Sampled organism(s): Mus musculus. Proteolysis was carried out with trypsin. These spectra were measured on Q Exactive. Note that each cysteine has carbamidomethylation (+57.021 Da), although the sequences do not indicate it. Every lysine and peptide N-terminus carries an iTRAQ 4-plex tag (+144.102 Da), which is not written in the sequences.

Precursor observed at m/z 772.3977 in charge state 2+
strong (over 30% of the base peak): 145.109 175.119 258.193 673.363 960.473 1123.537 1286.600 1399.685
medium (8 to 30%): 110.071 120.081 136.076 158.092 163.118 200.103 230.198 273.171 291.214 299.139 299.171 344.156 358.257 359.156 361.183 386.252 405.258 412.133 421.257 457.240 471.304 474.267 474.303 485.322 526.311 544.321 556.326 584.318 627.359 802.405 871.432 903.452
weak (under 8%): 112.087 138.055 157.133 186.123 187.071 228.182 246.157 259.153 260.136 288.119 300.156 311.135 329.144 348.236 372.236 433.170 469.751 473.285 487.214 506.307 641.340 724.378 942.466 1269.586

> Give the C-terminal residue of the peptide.
Arginine, i.e. R.

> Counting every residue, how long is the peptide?
12 amino acid residues.

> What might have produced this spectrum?
IYYGTEAQIGER [high]

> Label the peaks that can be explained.
imm. R-NH3: 112.087
imm. Y: 136.076
tag ion: 145.109
y1-NH3+: 158.092
y1+: 175.119
internal-GE: 187.071
internal-AQ: 200.103
a1+: 230.198
b1+: 258.193
internal-GTE: 288.119
internal-QIG: 299.171
internal-IGE: 300.156
internal-EAQ-H2O: 311.135
internal-EAQ: 329.144
y3-NH3+: 344.156
internal-GTEA: 359.156
y3+: 361.183
b2+: 421.257
y4-NH3+: 457.240
y4+: 474.267
a3+: 556.326
b3+: 584.318
b4+: 641.340
y6+: 673.363
b5-H2O+: 724.378
y7+: 802.405
b6+: 871.432
y8+: 903.452
b7+: 942.466
y9+: 960.473
y10+: 1123.537
y11+: 1286.600

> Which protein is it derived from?
Protein-glutamine gamma-glutamyltransferase K (Tgm1, Q9JLF6), residues 274 to 285.

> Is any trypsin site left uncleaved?
Count: 0.